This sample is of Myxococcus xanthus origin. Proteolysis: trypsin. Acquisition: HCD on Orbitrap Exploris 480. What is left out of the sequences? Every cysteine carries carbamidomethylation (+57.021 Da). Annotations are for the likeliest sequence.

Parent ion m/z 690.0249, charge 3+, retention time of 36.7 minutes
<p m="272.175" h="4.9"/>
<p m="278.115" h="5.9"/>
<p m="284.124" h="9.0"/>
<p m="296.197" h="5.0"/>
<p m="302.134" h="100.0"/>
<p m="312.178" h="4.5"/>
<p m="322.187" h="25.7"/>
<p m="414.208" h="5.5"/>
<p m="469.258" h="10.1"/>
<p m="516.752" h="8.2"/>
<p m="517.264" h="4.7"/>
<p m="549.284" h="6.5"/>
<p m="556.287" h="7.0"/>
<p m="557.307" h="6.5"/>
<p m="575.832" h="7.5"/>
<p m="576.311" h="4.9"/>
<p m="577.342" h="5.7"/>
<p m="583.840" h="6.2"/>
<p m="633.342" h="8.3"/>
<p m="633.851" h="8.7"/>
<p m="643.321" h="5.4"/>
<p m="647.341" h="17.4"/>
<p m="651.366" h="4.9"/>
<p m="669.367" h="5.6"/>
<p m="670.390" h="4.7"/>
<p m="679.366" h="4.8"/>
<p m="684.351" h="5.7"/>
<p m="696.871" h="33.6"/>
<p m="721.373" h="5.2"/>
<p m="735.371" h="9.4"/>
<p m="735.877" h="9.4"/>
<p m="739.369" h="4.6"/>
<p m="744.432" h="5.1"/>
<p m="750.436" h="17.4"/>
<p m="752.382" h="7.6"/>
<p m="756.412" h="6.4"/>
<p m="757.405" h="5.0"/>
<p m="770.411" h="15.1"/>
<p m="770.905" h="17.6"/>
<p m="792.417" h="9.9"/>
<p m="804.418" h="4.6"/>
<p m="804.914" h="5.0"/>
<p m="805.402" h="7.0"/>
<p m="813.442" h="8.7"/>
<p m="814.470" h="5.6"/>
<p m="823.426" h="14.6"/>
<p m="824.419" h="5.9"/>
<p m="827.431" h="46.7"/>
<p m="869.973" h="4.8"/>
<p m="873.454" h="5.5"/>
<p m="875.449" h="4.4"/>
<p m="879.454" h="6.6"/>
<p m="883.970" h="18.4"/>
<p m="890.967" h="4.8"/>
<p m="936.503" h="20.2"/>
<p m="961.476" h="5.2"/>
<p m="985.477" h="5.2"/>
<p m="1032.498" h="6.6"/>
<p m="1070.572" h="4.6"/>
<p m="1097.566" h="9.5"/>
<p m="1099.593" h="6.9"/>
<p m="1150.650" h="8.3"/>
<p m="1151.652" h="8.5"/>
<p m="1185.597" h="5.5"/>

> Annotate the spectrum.
* 302.134 = y3+ +PEG
* 322.187 = b3+ +AIH
* 469.258 = b4+ +F
* 556.287 = b5+ +S
* 669.367 = b6+ +L
* 873.454 = b8+ +GF
* 1097.566 = b10+ +SH
* 549.284 = b10++
* 647.341 = b12++ +PV
* 696.871 = b13++ +V
* 770.411 = b14++ +F
* 827.431 = b15++ +N
* 883.970 = b16++ +L
* 284.124 = y3-H2O+
* 651.366 = b6-H2O+
* 875.449 = b16-NH3++
* 684.351 = precursor-NH3+++
* 296.197 = internal-PVV
* 557.307 = internal-PVVFN
* 670.390 = internal-PVVFNL

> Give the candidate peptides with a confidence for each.
AIHFSLGFSHPVVFNLPEG
Match confidence: very high, 99%

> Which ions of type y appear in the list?
y3.

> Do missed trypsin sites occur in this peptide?
There are none.